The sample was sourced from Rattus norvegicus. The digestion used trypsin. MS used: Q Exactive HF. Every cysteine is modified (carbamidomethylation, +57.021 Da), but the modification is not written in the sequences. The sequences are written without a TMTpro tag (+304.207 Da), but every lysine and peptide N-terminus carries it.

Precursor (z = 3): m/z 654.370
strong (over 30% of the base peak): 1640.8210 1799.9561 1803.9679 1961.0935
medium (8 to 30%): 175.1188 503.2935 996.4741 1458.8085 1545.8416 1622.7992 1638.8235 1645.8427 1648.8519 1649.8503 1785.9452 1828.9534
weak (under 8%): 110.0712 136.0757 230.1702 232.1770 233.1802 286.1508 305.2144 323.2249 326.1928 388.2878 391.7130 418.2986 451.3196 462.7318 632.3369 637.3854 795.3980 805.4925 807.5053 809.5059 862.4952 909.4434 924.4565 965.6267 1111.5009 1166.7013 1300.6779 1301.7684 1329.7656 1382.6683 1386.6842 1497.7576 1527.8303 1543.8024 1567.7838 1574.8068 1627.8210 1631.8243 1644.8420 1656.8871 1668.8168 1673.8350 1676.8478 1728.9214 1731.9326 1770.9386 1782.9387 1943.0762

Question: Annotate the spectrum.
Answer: y1 175.1188, y4 503.2935, y5 632.3369, y6 795.3980, y7 909.4434, y8 996.4741, y9 1111.5009, y10 1543.8024, b1 418.2986, b3 965.6267, b5 1166.7013, b6 1329.7656, b7 1458.8085, b8 1545.8416, y2-NH3 286.1508, b8-H2O 1527.8303, a6 1301.7684, precursor 1961.0935, imm(Y) 136.0757, cleaved tag 305.2144

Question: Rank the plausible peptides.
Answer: LKN(+0.98)SNYESIQR, near certain

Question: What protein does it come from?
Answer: Protein phosphatase (Pptc7, A6J1A7), residues 244 to 254.

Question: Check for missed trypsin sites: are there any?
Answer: 1, on the C-terminal side of K2.

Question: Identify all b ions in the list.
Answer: b1, b3, b5, b6, b7 and b8.